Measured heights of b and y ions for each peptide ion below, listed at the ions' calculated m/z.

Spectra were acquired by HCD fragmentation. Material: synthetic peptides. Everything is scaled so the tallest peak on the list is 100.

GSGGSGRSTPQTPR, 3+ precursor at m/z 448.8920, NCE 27
600.808,100 y12²⁺
572.297,22 y11²⁺
299.669,14 y5²⁺
145.061,11 b2
543.786,11 y10²⁺
598.331,10 y5
500.270,7 y9²⁺
373.219,4 y3
501.278,4 y4
747.338,3 b9
272.172,2 y2

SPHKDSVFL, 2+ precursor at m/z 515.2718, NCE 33
279.170,100 y2
132.102,64 y1
423.229,39 y7²⁺
751.373,39 b7
845.452,25 y7
185.092,24 b2
322.151,18 b3
471.756,16 y8²⁺
708.393,14 y6
652.305,13 b6
449.725,12 b8²⁺
376.190,10 b7²⁺
898.442,10 b8
565.273,8 b5
326.656,3 b6²⁺

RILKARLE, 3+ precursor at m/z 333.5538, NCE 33
488.283,100 y4
270.192,53 b2
616.378,28 y5
383.277,21 b3
417.246,10 y3
261.145,9 y2
148.060,6 y1
369.758,5 b6²⁺
511.371,4 b4
729.462,2 y6

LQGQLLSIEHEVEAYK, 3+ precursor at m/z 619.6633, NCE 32
808.420,100 y14²⁺
1204.584,71 y10
242.150,61 b2
299.171,61 b3
602.796,58 y10²⁺
659.338,48 y11²⁺
715.880,42 y12²⁺
1004.468,38 y8
875.426,34 y7
147.113,27 y1
310.176,25 y2
1317.668,25 y11
609.324,20 y5
381.213,19 y3
1117.552,19 y9
738.367,18 y6
438.217,17 y7²⁺
510.256,14 y4
559.280,13 y9²⁺
1430.753,8 y12
502.738,7 y8²⁺
872.449,7 y15²⁺
427.230,6 b4
540.314,4 b5
779.909,4 y13²⁺
855.938,4 b15²⁺

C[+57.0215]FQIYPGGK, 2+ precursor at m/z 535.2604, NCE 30
358.208,100 y4
521.272,48 y5
762.414,36 y7
436.165,32 b3
634.356,32 y6
308.106,24 b2
261.156,9 y3
909.483,8 y8
549.249,7 b4
204.134,5 y2
147.113,4 y1
455.245,2 y8²⁺
712.312,2 b5
381.711,1 y7²⁺

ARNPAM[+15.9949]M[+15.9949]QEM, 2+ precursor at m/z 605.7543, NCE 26
531.229,100 b9²⁺
657.314,69 b6
466.707,45 b8²⁺
510.278,38 b5
932.408,37 b8
342.188,36 b3
804.349,26 b7
228.146,17 b2
554.195,17 y4
1061.450,17 b9
150.058,15 y1
402.678,13 b7²⁺
701.230,12 y5
869.320,12 y7
983.363,10 y8
279.101,9 y2
329.160,5 b6²⁺
407.159,5 y3
439.241,4 b4

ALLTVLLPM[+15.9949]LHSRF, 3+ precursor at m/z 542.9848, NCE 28
452.229,100 y7²⁺
903.451,58 y7
185.128,49 b2
565.313,48 y9²⁺
665.371,48 y11²⁺
614.847,42 y10²⁺
508.771,40 y8²⁺
721.913,22 y12²⁺
298.213,14 b3
1016.535,8 y8
546.278,6 y4
409.219,5 y3
1129.619,5 y9
498.329,3 b5
659.362,3 y5
166.086,2 y1
806.398,2 y6
322.187,1 y2
611.413,1 b6

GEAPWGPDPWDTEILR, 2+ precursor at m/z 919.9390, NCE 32
1029.536,100 y8
1298.638,51 y11
791.388,33 y13²⁺
1241.616,32 y10
631.377,17 y5
1484.717,11 y12
187.071,8 b2
746.404,8 y6
515.272,7 y8²⁺
826.907,7 y14²⁺
175.119,6 y1
598.262,6 b6
742.862,6 y12²⁺
1144.563,6 y9
258.108,5 b3
355.161,5 b4
649.822,5 y11²⁺
288.203,4 y2
401.287,4 y3
932.484,4 y7
1581.770,4 y13
621.312,3 y10²⁺
530.330,2 y4
541.241,2 b5

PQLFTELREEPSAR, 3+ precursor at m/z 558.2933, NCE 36
724.381,100 y12²⁺
788.410,52 y13²⁺
226.119,47 b2
667.839,46 y11²⁺
430.241,32 y4
479.259,32 y8²⁺
175.119,29 y1
594.304,18 y10²⁺
559.283,16 y5
688.326,9 y6
339.203,6 b3
543.781,2 y9²⁺

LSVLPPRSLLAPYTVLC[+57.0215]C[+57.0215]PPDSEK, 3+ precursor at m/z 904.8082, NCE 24
672.320,100 y6
1147.720,97 b11
992.381,93 y8
1105.465,71 y9
832.351,56 y7
1150.574,49 y20²⁺
783.352,44 y13²⁺
300.192,25 b3
413.276,24 b4
754.945,22 b14²⁺
1204.534,20 y10
1076.683,17 b10
496.694,16 y8²⁺
553.236,16 y9²⁺
804.480,16 b15²⁺
861.022,14 b16²⁺
1305.581,13 y11
363.187,12 y3
574.364,11 b11²⁺
1207.116,10 y21²⁺
1565.697,10 y13
1407.836,9 b13
201.123,8 b2
622.890,8 b12²⁺
1607.952,8 b15
147.113,7 y1
575.267,7 y5
704.422,7 b13²⁺
818.871,7 y14²⁺
602.770,6 y10²⁺
941.037,6 b17²⁺
276.155,5 y2
963.599,5 b9
1021.052,5 b18²⁺
1468.645,5 y12
1508.884,5 b14
1721.036,5 b16
538.845,4 b10²⁺
416.679,3 y7²⁺
653.294,3 y11²⁺
1256.651,3 y22²⁺
478.214,2 y4
482.303,2 b9²⁺
763.482,2 b7
850.515,2 b8
1102.048,2 y19²⁺
1175.619,2 b21²⁺
1219.135,2 b22²⁺
1300.167,2 y23²⁺
510.329,1 b5

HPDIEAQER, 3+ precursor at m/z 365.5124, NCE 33
175.119,100 y1
463.230,80 b4
503.257,68 y4
432.220,44 y3
350.146,39 b3
235.119,37 b2
304.162,31 y2
592.273,31 b5

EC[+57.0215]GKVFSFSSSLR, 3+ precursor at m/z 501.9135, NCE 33
549.299,100 y5
462.267,51 y4
696.367,24 y6
783.400,20 y7
375.235,19 y3
175.119,11 y1
930.468,9 y8
288.203,5 y2
1029.536,5 y9
607.830,4 y11²⁺
290.081,3 b2
687.845,3 y12²⁺
275.153,2 y5²⁺
574.265,2 b5
808.366,2 b7
348.687,1 y6²⁺

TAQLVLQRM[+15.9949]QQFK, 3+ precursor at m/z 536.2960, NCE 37
173.092,100 b2
147.113,67 y1
294.181,64 y2
547.792,59 y8²⁺
597.327,59 y9²⁺
653.869,51 y10²⁺
301.151,34 b3
491.250,34 y7²⁺
717.898,29 y11²⁺
1094.578,29 y8
981.493,18 y7
422.240,12 y3
753.417,12 y12²⁺
1193.646,11 y9
853.435,7 y6
414.235,6 b4
427.221,5 y6²⁺
550.298,5 y4

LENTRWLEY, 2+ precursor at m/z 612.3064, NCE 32
981.479,100 y7
800.405,55 b6
182.081,43 y1
913.489,41 b7
1042.532,40 b8
243.134,38 b2
1110.521,36 y8
614.326,32 b5
867.436,16 y6
766.388,9 y5
311.124,4 y2
400.706,4 b6²⁺
357.177,2 b3
457.248,1 b7²⁺